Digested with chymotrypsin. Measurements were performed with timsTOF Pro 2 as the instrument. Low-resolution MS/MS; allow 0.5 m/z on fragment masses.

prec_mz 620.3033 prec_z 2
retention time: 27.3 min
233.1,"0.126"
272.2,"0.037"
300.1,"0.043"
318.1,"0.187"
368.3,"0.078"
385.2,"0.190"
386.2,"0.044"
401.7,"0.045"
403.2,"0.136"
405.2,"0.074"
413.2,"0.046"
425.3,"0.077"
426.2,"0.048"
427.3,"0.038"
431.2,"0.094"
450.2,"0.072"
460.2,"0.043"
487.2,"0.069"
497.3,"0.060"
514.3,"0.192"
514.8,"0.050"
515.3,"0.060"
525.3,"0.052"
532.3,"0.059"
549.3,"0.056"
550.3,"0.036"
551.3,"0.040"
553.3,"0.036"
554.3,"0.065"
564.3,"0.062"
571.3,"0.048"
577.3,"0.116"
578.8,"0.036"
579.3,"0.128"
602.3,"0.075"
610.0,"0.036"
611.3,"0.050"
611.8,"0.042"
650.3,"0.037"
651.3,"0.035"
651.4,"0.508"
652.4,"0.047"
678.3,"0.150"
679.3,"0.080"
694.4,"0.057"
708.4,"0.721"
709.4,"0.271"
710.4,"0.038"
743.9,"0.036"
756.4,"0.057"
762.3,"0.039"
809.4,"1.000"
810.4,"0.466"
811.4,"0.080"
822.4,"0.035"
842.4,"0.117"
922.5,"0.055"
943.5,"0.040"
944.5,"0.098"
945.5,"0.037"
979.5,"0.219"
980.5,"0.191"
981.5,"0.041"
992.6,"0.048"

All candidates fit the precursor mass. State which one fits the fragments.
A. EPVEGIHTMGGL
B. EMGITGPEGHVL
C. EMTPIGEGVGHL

(B)

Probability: 99%
Fragment assignments: 368.3: y3 | 425.3: y4 | 554.3: y5 | 651.4: y6 | 708.4: y7 | 809.4: y8 | 405.2: y8^2+ | 922.5: y9 | 979.5: y10 | 318.1: b3 | 431.2: b4 | 532.3: b5 | 300.1: b3-H2O | 413.2: b4-H2O | 514.3: b5-H2O | 571.3: b6-H2O | 233.1: a2 | 403.2: a4 | 652.4: y6 isotope | 709.4: y7 isotope | 810.4: y8 isotope